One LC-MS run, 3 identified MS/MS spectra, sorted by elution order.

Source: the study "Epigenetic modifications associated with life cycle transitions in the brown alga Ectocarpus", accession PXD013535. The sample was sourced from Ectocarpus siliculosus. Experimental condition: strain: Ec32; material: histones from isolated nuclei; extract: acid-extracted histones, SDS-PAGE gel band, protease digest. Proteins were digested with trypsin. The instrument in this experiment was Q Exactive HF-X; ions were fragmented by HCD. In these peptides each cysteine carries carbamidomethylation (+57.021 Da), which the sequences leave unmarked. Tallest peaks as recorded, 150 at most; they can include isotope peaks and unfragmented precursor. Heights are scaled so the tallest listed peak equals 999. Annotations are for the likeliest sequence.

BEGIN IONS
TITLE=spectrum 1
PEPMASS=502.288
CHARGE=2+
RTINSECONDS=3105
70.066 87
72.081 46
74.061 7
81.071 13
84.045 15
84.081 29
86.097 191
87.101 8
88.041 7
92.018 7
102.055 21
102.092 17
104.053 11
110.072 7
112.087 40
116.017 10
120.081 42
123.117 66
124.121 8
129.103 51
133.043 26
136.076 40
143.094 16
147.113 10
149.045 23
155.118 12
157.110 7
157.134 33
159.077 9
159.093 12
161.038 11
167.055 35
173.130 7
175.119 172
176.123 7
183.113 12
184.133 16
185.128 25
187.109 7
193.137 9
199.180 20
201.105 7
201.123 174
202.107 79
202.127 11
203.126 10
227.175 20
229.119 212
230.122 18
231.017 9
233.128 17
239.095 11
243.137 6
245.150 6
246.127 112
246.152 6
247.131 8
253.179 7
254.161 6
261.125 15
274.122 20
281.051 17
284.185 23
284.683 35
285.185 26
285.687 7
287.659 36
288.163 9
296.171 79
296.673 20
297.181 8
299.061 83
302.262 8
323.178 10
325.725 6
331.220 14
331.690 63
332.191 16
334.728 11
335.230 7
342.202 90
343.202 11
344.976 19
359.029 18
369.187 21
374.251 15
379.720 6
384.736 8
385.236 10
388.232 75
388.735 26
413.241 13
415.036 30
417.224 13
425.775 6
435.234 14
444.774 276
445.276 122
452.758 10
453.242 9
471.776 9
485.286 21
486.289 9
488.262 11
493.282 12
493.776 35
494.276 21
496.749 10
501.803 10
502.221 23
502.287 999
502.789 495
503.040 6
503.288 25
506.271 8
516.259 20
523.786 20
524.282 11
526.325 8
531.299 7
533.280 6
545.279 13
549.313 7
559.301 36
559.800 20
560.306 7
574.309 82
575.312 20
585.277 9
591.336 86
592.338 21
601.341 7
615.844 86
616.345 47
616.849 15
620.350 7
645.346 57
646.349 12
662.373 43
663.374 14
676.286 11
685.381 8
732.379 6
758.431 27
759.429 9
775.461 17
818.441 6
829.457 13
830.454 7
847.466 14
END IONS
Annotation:
mz,ion
175.12,y1 +R
331.22,y2 +R
591.34,y4 +PY
296.17,y4(2+)
662.37,y5 +A
331.69,y5(2+)
775.46,y6 +L
388.23,y6(2+)
444.77,y7(2+) +L
229.12,b2 +DL
342.20,b3 +L
413.24,b4 +A
829.46,b7 +PYR
157.11,y1-H2O
574.31,y4-NH3
287.66,y4-NH3(2+)
645.35,y5-NH3
323.18,y5-NH3(2+)
758.43,y6-NH3
379.72,y6-NH3(2+)
88.04,a1
201.12,a2
493.28,prec-H2O(2+)
493.78,prec-NH3(2+)
502.29,prec(2+)
157.13,internal-LA-CO
185.13,internal-LA
199.18,internal-LL-CO
227.18,internal-LL
233.13,internal-PY-CO
261.13,internal-PY
417.22,internal-PYR
488.26,internal-APYR
70.07,imm P
86.10,imm L/I
112.09,imm R-NH3
136.08,imm Y
87.10,imm L/I+i
176.12,y1+i
202.13,a2+i
230.12,b2+i
288.16,y4-NH3(2+)+i
296.67,y4(2+)+i
332.19,y5(2+)+i
343.20,b3+i
388.74,y6(2+)+i
445.28,y7(2+)+i
494.28,prec-NH3(2+)+i
502.79,prec(2+)+i
503.29,prec(2+)+2i
575.31,y4-NH3+i
592.34,y4+i
646.35,y5-NH3+i
663.37,y5+i
759.43,y6-NH3+i
830.45,b7+i
Leading candidate: DLLAPYRR (confidence 0.99)
Matched intensity: 70%
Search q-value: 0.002
Termini: one end was not made by the enzyme

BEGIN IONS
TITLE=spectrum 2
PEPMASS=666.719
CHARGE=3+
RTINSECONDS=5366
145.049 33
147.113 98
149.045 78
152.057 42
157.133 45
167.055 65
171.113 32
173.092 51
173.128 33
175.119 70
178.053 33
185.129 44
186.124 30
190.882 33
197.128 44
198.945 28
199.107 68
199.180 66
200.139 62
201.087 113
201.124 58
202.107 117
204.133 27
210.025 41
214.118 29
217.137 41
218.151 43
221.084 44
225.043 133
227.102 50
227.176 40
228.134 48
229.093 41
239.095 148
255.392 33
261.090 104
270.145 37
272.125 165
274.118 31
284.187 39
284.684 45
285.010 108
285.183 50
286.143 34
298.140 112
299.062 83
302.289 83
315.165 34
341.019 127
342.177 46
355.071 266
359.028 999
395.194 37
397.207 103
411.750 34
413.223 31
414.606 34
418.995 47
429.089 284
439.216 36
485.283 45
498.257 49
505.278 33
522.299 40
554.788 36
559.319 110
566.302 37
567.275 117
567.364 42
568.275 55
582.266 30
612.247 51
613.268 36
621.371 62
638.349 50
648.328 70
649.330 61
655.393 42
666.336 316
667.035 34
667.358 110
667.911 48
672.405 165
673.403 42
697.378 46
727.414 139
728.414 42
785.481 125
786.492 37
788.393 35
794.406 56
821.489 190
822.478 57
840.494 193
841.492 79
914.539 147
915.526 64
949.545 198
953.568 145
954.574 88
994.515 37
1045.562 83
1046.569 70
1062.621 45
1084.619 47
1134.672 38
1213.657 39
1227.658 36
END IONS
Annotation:
mz,ion
147.11,y1 +K
218.15,y2 +A
559.32,y5 +NNI
672.41,y6 +I
785.48,y7 +L
914.54,y8 +E
1045.56,y9 +M
342.18,b5
727.41,b9
840.49,b10 +L
953.57,b11 +I
1084.62,b12 +M
1213.66,b13 +E
200.14,y2-H2O
201.12,y2-NH3
822.48,b10-H2O
411.75,b10-H2O(2+)
673.40,y6+i
728.41,b9+i
841.49,b10+i
954.57,b11+i
1046.57,y9+i
Leading candidate: GGAGVGKTVLIMELINNIAK (confidence 0.99)
Matched intensity: 22%
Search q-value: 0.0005
Termini: one end was not made by the enzyme

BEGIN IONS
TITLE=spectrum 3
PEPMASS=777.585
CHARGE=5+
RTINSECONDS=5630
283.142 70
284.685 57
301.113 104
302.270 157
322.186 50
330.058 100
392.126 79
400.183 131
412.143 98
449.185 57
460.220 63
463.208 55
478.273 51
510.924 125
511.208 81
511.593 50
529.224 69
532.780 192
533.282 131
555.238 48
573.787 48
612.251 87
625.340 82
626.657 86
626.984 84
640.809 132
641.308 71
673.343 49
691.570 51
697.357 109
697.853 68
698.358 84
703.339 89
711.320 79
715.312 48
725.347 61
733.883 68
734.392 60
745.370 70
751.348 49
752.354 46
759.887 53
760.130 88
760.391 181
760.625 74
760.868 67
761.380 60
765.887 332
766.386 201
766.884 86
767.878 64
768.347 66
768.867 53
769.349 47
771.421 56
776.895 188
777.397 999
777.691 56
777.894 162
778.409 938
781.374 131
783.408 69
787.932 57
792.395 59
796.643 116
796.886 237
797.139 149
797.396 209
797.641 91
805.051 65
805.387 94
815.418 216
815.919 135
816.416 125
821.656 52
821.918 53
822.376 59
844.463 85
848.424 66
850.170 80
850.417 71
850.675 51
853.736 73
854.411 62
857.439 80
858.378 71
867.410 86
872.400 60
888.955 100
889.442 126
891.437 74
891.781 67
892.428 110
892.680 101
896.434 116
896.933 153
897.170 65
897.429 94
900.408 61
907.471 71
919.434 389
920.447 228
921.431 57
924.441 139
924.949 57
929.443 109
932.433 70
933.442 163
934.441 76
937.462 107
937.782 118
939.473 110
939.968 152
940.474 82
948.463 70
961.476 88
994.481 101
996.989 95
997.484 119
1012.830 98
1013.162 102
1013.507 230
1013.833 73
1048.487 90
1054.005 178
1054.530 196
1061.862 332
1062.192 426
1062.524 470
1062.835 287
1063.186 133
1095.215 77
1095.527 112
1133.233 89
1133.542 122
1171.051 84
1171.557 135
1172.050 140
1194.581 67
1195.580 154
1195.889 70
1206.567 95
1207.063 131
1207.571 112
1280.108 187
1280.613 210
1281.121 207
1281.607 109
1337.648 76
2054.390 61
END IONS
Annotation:
mz,ion
532.78,y9(2+)
640.81,y11(2+) +TD
697.36,y12(2+) +I
765.89,y13(2+) +H
510.92,y13(3+)
815.42,y14(2+) +V
888.96,y15(2+) +F
939.47,y16(2+) +T
626.66,y16(3+)
996.99,y17(2+) +D
1054.01,y18(2+) +N
1171.05,y20(2+) +SF
1206.57,y21(2+) +A
1280.11,y22(2+) +F
853.74,y22(3+)
891.44,y23(3+) +I
1012.83,y27(3+)
1061.86,y28(3+) +F
933.44,y8-H2O
733.88,y13-CH4SO(2+)
907.47,y16-CH4SO(2+)
994.48,b19-NH3(2+)
301.11,internal-GEN
322.19,internal-AHI
533.28,y9(2+)+i
641.31,y11(2+)+i
697.85,y12(2+)+i
698.36,y12(2+)+2i
766.39,y13(2+)+i
766.88,y13(2+)+2i
815.92,y14(2+)+i
816.42,y14(2+)+2i
934.44,y8-H2O+i
939.97,y16(2+)+i
940.47,y16(2+)+2i
997.48,y17(2+)+i
1013.16,y27(3+)+i
1062.19,y28(3+)+i
1062.52,y28(3+)+2i
1171.56,y20(2+)+i
1172.05,y20(2+)+2i
1207.06,y21(2+)+i
1207.57,y21(2+)+2i
1280.61,y22(2+)+i
1281.12,y22(2+)+2i
Leading candidate: VAEGENVFGVAHIFASFNDTFVHITDLSGRETM[+15.9949]VR picked at isotope +2 (confidence 0.90)
Matched intensity: 36%
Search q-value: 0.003